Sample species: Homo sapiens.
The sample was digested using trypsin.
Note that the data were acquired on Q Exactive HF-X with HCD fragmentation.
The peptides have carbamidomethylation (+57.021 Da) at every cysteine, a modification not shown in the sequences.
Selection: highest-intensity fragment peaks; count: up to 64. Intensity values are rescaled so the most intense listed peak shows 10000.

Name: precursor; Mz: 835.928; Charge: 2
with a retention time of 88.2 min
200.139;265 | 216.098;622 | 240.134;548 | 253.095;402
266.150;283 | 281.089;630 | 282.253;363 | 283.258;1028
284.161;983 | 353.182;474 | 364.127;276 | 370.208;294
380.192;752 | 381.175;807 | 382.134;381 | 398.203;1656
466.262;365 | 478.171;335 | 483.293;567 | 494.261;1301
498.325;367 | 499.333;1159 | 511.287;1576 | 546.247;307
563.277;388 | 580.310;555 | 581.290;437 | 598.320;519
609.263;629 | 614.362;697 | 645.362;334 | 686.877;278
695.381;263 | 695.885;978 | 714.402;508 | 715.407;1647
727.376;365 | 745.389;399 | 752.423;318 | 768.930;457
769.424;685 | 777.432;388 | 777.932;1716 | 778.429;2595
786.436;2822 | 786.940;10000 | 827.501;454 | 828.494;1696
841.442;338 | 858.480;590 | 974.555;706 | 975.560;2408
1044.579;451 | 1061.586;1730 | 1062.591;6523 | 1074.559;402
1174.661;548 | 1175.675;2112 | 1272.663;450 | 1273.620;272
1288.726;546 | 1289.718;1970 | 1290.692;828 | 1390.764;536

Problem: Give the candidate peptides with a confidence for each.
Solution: S(+79.97)LTNLSFLTDSEK(+4.03)K(+4.03)
Est. probability: 0.99

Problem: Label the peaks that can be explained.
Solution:
- int TN, 216.10
- a2, 253.10
- b2, 281.09
- y2, 283.26
- b3-H3PO4, 284.16
- b3-H2O, 364.13
- b3, 382.13
- b4-H3PO4, 398.20
- b4-H2O, 478.17
- y4, 499.33
- b5-H3PO4, 511.29
- b6-H3PO4, 598.32
- b5, 609.26
- y5, 614.36
- y11++, 645.36
- y12-H2O++, 686.88
- y12++, 695.89
- y6, 715.41
- b7-H3PO4, 745.39
- y13++, 752.42
- p-H3PO4++, 786.94
- y7, 828.49
- b8-H3PO4, 858.48
- y8, 975.56
- y9-H2O, 1044.58
- y9, 1062.59
- y10, 1175.68
- y11, 1289.72
- y12, 1390.76